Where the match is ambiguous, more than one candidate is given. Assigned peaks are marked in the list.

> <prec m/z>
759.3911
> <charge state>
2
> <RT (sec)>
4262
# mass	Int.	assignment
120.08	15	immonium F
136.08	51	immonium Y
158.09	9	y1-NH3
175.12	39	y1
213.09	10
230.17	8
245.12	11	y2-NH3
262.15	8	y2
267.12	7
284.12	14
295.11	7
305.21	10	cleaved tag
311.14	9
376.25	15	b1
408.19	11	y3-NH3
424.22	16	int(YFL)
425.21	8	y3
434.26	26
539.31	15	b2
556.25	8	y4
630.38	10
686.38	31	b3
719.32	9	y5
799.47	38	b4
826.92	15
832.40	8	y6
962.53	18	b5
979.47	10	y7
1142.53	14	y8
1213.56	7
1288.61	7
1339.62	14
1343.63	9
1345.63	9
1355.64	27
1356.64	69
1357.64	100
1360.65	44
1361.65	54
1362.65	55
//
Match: (tmtpro)-AYFLYMYSR
How sure: 0.99
Molecular formula: C67[13C]7H105N13[15N]2O17S | Calculated monoisotopic mass: 1516.7709 Da | Mass error: -2.1 ppm | Matched intensity: 41% | Bonds covered: 8 of 8 | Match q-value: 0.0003 | Taxon: Homo sapiens | Stretches of unproven order: none

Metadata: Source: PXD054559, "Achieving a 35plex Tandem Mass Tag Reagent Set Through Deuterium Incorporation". Origin (species): Homo sapiens. Recorded for this sample: material: cells. Digested with trypsin. Peptide fragmentation: HCD.